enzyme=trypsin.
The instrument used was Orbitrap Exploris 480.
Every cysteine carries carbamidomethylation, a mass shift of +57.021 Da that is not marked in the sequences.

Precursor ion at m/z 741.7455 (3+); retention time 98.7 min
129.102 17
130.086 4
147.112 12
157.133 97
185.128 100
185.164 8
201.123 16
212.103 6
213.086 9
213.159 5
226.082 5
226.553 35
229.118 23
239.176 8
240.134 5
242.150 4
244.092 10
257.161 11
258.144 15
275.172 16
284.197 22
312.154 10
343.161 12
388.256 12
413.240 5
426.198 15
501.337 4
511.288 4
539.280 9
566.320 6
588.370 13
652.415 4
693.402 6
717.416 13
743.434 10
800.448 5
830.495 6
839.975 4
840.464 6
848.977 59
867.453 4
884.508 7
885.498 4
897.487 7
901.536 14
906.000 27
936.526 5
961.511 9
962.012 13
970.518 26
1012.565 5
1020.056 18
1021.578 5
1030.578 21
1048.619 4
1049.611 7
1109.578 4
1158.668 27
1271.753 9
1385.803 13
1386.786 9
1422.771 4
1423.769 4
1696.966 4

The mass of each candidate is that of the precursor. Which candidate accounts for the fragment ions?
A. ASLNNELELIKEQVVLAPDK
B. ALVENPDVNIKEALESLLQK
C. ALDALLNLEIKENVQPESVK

B; ALVENPDVNIKEALESLLQK.

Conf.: high, 99%
Interpreted peaks: y1-H2O+ (129.10) | y1-NH3+ (130.09) | y1+ (147.11) | a2+ (157.13) | b2+ (185.13) | int LV-CO (185.16) | int SL (201.12) | int NP (212.10) | int PD (213.09) | int LV (213.16) | int EN-H2O (226.08) | int VE (229.12) | int LQ (242.15) | int EN (244.09) | y2-H2O+ (257.16) | y2-NH3+ (258.14) | y2+ (275.17) | b3+ (284.20) | int PDV (312.15) | int VEN (343.16) | y3+ (388.26) | b4+ (413.24) | int NPDV (426.20) | y4+ (501.34) | int PDVNI (539.28) | y5+ (588.37) | y12++ (693.40) | y6+ (717.42) | y14++ (800.45) | y7+ (830.50) | y15-H2O++ (839.98) | y15-NH3++ (840.46) | y15++ (848.98) | y8-NH3+ (884.51) | y16-NH3++ (897.49) | y8+ (901.54) | y16++ (906.00) | y17-H2O++ (961.51) | y17-NH3++ (962.01) | y17++ (970.52) | y9-H2O+ (1012.57) | y18++ (1020.06) | y9+ (1030.58) | y10+ (1158.67) | y11+ (1271.75) | y12+ (1385.80) | y15+ (1696.97)